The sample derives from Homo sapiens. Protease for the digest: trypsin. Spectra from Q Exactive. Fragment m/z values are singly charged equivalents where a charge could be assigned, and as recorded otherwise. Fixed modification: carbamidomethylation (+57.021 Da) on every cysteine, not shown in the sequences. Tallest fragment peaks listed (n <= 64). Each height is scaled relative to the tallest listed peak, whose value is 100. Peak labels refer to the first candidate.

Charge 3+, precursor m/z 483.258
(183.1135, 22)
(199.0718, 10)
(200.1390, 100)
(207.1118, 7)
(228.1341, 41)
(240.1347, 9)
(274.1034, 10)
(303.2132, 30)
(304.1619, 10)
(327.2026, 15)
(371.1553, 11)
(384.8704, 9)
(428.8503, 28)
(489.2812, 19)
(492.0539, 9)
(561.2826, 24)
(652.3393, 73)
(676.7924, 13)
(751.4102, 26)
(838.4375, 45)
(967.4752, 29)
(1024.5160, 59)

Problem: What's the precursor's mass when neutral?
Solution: In daltons, 1446.752, from (m/z − 1.00728) × 3.

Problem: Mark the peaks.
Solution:
- y2+, 303.2132
- y4+, 489.2812
- y5+, 652.3393
- y6+, 751.4102
- y7+, 838.4375
- y8+, 967.4752
- y9+, 1024.5160
- y10++, 561.2826
- b2+, 228.1341
- b3+, 327.2026
- a2+, 200.1390
- int. GES, 274.1034
- int. PGES, 371.1553

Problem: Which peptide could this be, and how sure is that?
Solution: NLVPGESVYGEKR
P(correct): 99%

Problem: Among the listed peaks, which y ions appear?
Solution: y2, y4, y5, y6, y7, y8, y9 and y10.

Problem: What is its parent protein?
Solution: rRNA 2'-O-methyltransferase fibrillarin (FBL, P22087), residues 110 to 122.

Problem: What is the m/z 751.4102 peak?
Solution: The peak at m/z 751.4102 belongs to y6+, i.e. the last 6 residues (VYGEKR), charge 1+.